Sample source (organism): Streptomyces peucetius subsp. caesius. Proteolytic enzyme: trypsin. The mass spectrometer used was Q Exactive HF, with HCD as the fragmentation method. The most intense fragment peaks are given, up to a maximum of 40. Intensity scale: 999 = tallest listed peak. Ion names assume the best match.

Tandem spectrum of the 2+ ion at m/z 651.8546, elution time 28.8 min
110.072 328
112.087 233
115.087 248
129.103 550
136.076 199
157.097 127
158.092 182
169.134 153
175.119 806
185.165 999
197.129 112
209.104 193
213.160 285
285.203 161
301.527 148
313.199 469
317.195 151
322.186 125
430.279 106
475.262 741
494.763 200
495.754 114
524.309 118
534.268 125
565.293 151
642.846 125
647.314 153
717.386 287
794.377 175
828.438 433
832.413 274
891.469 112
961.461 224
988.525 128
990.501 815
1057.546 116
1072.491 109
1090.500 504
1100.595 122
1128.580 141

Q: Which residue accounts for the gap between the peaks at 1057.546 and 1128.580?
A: The gap amounts to 71.034; the matching residue is alanine (A) at residue mass 71.037.

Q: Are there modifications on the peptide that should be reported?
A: No, none to report.

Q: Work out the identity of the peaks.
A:
175.12	y1+ +R
317.20	y3+ +AA
475.26	y5+ +SA
647.31	y7+ +GD
794.38	y8+ +F
990.50	y10+ +PV
495.75	y10++
157.10	b2+ +GV
313.20	b3+ +R
828.44	b8+
1057.55	b11+ +SAA
1128.58	b12+ +A
158.09	y1-NH3+
565.29	y11-NH3++
129.10	a2+
285.20	a3+
642.85	prec-H2O++
169.13	internal PV-CO
197.13	internal PV
112.09	imm. R-NH3

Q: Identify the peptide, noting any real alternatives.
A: GVRPVFGDSAAAR
Reliability: 90%
Probably mixed in: LVEEDGTEIAAR (2+, m/z 651.83): b2+ 213.16, y4+ 430.28, y7+ 717.39, y8+ 832.41, y9+ 961.46, y10+ 1090.50